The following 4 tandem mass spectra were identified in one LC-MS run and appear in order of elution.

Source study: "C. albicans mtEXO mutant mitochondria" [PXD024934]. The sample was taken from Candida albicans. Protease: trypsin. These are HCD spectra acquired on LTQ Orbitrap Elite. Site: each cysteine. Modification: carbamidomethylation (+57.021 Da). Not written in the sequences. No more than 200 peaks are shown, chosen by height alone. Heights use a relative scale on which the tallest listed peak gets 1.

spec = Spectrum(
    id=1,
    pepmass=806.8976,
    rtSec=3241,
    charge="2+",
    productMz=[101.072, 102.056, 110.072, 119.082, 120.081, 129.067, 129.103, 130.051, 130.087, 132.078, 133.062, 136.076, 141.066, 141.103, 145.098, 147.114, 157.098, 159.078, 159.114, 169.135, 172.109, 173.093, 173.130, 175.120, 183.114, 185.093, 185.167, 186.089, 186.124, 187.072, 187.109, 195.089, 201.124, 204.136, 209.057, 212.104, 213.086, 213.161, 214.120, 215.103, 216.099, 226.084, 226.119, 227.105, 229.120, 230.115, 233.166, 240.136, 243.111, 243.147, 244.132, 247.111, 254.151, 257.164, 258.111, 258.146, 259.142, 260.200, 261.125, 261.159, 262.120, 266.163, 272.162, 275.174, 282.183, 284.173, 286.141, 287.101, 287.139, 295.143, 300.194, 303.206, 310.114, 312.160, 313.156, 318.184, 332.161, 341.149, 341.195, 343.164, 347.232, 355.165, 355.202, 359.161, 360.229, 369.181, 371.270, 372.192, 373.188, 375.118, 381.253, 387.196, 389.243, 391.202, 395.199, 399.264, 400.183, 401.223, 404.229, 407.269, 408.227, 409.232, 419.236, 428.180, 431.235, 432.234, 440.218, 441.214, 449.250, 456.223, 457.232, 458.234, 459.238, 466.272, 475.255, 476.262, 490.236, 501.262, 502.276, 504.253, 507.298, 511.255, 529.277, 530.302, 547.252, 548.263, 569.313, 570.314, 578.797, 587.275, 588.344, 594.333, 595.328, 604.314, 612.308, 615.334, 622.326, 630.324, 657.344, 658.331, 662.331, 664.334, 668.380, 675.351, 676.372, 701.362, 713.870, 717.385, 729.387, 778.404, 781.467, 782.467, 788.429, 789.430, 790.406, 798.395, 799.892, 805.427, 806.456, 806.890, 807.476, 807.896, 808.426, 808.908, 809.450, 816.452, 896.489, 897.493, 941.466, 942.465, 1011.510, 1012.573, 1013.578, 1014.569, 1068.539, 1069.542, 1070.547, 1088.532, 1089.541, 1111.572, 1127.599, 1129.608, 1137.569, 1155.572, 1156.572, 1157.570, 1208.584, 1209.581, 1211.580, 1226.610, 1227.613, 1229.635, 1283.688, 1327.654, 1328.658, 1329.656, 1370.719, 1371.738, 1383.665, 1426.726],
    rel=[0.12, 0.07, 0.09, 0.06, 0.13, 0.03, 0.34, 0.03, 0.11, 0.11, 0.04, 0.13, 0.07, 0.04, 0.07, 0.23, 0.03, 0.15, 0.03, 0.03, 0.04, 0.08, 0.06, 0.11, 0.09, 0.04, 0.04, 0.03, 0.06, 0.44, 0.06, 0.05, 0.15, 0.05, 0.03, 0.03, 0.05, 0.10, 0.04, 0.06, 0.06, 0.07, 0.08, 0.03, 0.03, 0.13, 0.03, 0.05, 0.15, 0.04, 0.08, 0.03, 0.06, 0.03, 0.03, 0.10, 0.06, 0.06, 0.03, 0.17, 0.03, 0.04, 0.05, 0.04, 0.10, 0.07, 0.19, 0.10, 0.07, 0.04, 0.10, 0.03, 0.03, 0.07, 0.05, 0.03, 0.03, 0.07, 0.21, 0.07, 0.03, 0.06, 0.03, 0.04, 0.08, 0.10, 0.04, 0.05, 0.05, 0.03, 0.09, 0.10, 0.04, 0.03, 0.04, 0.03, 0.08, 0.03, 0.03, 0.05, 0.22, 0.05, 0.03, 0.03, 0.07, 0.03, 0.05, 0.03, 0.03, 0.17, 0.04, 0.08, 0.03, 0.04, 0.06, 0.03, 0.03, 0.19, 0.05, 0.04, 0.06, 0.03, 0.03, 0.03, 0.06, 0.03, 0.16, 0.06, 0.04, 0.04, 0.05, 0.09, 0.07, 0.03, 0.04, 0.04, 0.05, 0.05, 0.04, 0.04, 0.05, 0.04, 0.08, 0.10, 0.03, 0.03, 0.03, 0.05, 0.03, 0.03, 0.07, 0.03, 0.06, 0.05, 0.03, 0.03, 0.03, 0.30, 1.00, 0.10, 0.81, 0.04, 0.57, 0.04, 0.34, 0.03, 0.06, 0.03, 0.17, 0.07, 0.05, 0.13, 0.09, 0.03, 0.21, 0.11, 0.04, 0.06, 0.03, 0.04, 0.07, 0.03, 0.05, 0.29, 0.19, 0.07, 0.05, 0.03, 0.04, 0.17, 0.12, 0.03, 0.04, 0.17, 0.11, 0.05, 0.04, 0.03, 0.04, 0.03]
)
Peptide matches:
#1 GEVTASGDDLVIDGHK (0.99)
Bond coverage: 14 of 15
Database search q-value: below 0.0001
Explained peaks: 147.114 y1 | 284.173 y2 | 341.195 y3 | 456.223 y4 | 569.313 y5 | 668.380 y6 | 781.467 y7 | 896.489 y8 | 1011.510 y9 | 1068.539 y10 | 1155.572 y11 | 1226.610 y12 | 1327.654 y13 | 664.334 y13++ | 1426.726 y14 | 713.870 y14++ | 187.072 b2 | 286.141 b3 | 129.103 y1-H2O | 130.087 y1-NH3 | 266.163 y2-H2O | 1137.569 y11-H2O | 369.181 b4-H2O | 440.218 b5-H2O | 159.078 a2 | 258.146 a3 | 216.099 internal ASG | 254.151 internal VTA-H2O | 272.162 internal VTA | 310.114 internal DGH | 375.118 internal SGDD | 102.056 imm. E | 110.072 imm. H | 570.314 y5 isotope | 782.467 y7 isotope | 897.493 y8 isotope | 1069.542 y10 isotope | 1070.547 y10 2nd isotope | 1156.572 y11 isotope | 1157.570 y11 2nd isotope | 1227.613 y12 isotope | 1328.658 y13 isotope | 1329.656 y13 2nd isotope

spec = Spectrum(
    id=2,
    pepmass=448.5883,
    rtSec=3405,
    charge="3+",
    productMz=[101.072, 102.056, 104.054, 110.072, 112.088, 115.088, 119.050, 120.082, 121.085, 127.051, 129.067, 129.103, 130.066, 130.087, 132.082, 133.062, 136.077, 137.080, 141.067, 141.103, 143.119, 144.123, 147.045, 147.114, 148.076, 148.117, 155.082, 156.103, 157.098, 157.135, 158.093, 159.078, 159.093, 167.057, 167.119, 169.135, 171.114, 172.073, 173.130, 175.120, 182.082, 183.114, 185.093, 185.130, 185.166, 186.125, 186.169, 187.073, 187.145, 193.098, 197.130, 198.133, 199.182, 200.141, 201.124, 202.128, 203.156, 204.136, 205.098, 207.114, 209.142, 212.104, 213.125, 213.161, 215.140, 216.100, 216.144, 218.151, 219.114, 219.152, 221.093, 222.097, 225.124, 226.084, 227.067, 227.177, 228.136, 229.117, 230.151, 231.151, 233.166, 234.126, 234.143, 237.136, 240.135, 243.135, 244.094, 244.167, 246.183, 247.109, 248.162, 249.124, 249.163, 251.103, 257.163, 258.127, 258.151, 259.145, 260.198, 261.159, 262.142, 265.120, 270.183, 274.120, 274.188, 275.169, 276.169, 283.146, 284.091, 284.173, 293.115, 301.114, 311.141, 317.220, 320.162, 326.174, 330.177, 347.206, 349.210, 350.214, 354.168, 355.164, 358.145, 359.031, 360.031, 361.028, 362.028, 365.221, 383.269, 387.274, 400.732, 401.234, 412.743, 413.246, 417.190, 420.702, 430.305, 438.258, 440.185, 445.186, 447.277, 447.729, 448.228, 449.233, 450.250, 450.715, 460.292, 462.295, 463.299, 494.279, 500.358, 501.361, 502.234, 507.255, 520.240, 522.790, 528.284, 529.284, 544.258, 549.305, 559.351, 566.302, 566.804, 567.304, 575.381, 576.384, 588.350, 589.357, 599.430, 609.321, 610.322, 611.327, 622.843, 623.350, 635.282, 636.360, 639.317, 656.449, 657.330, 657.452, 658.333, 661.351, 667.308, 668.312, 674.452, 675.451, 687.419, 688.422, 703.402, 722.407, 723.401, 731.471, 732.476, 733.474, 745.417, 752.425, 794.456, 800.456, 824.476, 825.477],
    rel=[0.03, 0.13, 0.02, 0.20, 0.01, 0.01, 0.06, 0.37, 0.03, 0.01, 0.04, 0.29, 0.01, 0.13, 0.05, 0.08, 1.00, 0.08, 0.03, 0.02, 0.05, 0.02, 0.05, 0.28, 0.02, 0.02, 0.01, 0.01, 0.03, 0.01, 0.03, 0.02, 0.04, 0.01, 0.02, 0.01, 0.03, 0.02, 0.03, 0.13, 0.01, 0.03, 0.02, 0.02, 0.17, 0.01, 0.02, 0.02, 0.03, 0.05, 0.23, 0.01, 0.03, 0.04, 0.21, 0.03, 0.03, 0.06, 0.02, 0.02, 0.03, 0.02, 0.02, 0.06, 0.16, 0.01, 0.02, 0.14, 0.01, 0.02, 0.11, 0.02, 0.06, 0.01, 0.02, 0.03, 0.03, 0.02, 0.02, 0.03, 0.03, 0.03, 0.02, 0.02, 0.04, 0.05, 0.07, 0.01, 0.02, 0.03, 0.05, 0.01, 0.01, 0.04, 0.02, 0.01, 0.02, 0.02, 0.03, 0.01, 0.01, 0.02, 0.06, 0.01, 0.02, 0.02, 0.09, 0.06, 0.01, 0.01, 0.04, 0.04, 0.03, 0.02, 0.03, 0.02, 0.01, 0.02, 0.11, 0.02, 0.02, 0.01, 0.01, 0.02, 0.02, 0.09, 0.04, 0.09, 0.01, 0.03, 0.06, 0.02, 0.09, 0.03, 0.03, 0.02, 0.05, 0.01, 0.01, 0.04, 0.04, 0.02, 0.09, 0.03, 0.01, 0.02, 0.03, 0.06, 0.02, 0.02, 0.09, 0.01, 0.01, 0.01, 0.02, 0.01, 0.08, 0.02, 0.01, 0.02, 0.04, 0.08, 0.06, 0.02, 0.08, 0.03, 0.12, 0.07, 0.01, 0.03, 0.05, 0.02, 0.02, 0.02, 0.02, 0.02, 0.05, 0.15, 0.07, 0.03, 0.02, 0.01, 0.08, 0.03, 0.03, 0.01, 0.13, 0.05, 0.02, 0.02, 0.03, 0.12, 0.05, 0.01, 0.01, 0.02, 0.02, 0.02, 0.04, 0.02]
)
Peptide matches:
#1 VLSGYHVQITAR (0.99)
Bond coverage: 10 of 11
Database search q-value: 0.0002
Explained peaks: 175.120 y1 | 347.206 y3 | 460.292 y4 | 588.350 y5 | 687.419 y6 | 824.476 y7 | 412.743 y7++ | 494.279 y8++ | 522.790 y9++ | 566.302 y10++ | 622.843 y11++ | 213.161 b2 | 158.093 y1-NH3 | 330.177 y3-NH3 | 185.166 a2 | 445.186 internal SGYH | 101.072 imm. Q | 110.072 imm. H | 112.088 imm. R-NH3 | 136.077 imm. Y | 137.080 imm. Y isotope | 186.169 a2 isotope | 413.246 y7++ isotope | 566.804 y10++ isotope | 567.304 y10++ 2nd isotope | 589.357 y5 isotope | 623.350 y11++ isotope | 688.422 y6 isotope | 825.477 y7 isotope

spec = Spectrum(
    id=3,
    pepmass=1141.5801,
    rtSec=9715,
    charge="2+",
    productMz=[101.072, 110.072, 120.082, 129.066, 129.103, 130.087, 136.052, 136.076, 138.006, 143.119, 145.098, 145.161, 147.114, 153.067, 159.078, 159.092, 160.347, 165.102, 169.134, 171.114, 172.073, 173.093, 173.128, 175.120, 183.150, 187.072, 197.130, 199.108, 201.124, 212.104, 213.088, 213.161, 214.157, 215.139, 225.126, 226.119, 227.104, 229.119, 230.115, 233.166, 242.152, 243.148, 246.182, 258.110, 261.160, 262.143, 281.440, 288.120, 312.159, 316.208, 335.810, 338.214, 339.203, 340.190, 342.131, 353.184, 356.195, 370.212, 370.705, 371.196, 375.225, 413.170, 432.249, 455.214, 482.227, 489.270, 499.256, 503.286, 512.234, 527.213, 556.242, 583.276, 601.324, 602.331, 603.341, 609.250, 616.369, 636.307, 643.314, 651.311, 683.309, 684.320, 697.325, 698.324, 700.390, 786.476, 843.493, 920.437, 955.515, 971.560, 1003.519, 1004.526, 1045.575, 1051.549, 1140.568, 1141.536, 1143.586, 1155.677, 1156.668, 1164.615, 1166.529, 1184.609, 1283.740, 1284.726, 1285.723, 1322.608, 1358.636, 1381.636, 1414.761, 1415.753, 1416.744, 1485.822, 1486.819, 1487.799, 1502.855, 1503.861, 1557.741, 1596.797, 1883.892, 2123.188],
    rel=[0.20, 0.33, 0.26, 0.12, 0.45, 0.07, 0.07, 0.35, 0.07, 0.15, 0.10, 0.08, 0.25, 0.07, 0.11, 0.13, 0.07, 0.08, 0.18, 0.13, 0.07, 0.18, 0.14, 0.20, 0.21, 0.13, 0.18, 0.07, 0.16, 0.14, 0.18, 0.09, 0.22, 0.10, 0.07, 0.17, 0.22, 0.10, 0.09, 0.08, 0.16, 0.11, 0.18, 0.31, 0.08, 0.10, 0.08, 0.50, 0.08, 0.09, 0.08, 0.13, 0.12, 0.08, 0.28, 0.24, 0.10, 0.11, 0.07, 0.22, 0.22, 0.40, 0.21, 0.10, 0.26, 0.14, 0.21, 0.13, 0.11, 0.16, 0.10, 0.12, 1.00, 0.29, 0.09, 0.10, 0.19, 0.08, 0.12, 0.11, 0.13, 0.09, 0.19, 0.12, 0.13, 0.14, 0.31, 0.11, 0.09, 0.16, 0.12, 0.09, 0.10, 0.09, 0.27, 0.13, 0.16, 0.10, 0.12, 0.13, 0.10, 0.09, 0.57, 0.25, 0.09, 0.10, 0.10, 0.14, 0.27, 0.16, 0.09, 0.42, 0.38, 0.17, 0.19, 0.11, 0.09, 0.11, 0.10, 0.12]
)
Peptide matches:
#1 QIQEILDYVESTYVPEIDK (0.98)
Bond coverage: 11 of 18
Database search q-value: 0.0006
Explained peaks: 147.114 y1 | 262.143 y2 | 375.225 y3 | 601.324 y5 | 700.390 y6 | 1051.549 y9 | 1557.741 y13 | 242.152 b2 | 370.212 b3 | 499.256 b4 | 1003.519 b8 | 129.103 y1-H2O | 130.087 y1-NH3 | 225.126 b2-NH3 | 353.184 b3-NH3 | 482.227 b4-NH3 | 101.072 a1 | 214.157 a2 | 340.190 internal PEI | 371.196 internal IQE | 455.214 internal PEID | 136.076 imm. Y | 602.331 y5 isotope | 1004.526 b8 isotope

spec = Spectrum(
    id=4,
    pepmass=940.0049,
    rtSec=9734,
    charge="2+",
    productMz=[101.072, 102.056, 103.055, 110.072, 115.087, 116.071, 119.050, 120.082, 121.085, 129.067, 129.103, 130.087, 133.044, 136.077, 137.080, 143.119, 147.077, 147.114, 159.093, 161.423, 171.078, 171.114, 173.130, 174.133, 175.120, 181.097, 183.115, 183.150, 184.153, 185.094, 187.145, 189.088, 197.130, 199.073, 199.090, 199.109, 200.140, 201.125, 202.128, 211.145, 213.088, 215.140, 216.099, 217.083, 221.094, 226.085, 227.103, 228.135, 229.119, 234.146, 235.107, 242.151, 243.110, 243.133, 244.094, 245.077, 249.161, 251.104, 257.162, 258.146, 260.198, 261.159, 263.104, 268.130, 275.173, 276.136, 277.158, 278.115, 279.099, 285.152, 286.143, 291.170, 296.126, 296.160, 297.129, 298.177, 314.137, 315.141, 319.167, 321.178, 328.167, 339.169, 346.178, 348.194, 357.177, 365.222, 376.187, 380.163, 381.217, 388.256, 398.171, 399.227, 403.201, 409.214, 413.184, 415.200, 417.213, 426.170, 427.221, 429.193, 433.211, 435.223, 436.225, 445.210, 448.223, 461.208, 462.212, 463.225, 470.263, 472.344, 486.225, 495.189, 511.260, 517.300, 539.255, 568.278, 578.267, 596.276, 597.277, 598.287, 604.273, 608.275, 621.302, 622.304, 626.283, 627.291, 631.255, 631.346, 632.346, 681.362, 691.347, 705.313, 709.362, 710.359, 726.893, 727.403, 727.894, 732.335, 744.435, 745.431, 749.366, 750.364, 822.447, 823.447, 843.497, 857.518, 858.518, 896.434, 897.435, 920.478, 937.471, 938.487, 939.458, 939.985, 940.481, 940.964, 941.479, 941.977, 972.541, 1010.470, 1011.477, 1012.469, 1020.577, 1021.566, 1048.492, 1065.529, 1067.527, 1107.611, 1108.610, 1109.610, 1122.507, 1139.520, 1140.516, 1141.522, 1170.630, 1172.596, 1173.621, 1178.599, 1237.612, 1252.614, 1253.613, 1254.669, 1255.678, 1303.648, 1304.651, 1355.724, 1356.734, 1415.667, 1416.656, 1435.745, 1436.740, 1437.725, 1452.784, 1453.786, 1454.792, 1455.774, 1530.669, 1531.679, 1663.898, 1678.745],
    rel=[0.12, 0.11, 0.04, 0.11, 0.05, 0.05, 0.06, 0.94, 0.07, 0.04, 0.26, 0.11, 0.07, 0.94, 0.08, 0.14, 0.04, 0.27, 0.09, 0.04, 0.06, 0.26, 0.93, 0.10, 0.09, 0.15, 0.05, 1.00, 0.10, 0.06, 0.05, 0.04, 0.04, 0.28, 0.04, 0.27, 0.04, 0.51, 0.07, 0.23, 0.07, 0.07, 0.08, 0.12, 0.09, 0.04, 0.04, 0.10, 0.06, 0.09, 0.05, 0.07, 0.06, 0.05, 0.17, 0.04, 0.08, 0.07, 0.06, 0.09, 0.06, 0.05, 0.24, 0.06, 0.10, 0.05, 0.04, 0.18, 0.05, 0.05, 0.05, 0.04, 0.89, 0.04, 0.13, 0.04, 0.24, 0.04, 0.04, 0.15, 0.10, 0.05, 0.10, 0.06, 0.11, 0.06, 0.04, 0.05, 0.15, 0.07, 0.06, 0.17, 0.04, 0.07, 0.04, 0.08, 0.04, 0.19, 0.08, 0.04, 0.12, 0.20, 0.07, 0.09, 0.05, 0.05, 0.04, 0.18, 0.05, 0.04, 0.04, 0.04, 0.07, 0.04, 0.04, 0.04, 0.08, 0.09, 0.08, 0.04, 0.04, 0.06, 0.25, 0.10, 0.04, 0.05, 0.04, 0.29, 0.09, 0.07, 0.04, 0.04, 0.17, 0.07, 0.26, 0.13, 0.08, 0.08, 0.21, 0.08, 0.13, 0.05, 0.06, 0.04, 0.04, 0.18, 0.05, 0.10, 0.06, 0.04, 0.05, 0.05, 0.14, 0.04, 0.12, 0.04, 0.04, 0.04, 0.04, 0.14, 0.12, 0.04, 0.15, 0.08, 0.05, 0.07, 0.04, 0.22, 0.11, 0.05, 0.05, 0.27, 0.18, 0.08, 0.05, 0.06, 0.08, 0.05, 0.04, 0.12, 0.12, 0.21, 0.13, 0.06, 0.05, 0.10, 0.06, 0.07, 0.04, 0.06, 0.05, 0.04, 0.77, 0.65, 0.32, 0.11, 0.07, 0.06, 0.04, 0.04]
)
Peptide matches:
#1 ESPIPTFSYLINELQK (0.99)
Bond coverage: 14 of 15
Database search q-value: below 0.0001
Explained peaks: 147.114 y1 | 275.173 y2 | 388.256 y3 | 517.300 y4 | 631.346 y5 | 744.435 y6 | 857.518 y7 | 1020.577 y8 | 1107.611 y9 | 1254.669 y10 | 1355.724 y11 | 1452.784 y12 | 726.893 y12++ | 217.083 b2 | 314.137 b3 | 427.221 b4 | 129.103 y1-H2O | 130.087 y1-NH3 | 257.162 y2-H2O | 258.146 y2-NH3 | 1435.745 y12-NH3 | 199.073 b2-H2O | 296.126 b3-H2O | 409.214 b4-H2O | 102.056 a1 | 189.088 a2 | 286.143 a3 | 399.227 a4 | 298.177 internal SPI | 328.167 internal PTF-H2O | 339.169 internal INE-H2O | 346.178 internal PTF | 357.177 internal INE | 380.163 internal FSY-H2O | 398.171 internal FSY | 433.211 internal PTFS | 470.263 internal LINE | 511.260 internal FSYL | 596.276 internal PTFSY | 709.362 internal PTFSYL | 101.072 imm. Q | 120.082 imm. F | 136.077 imm. Y | 121.085 imm. F isotope | 137.080 imm. Y isotope | 297.129 b3-H2O isotope | 315.141 b3 isotope | 632.346 y5 isotope | 710.359 internal PTFSYL isotope | 858.518 y7 isotope | 1108.610 y9 isotope | 1109.610 y9 2nd isotope | 1255.678 y10 isotope | 1356.734 y11 isotope | 1436.740 y12-NH3 isotope | 1453.786 y12 isotope | 1454.792 y12 2nd isotope
Likely also present: SIFDYIENFQWNSSK (2+, m/z 939.44): 201.125 b2 | 234.146 y2 | 321.178 y3 | 348.194 b3 | 435.223 y4 | 621.302 y5 | 626.283 b5 | 749.366 y6 | 896.434 y7 | 1010.470 y8 | 1139.520 y9 | 1415.667 y11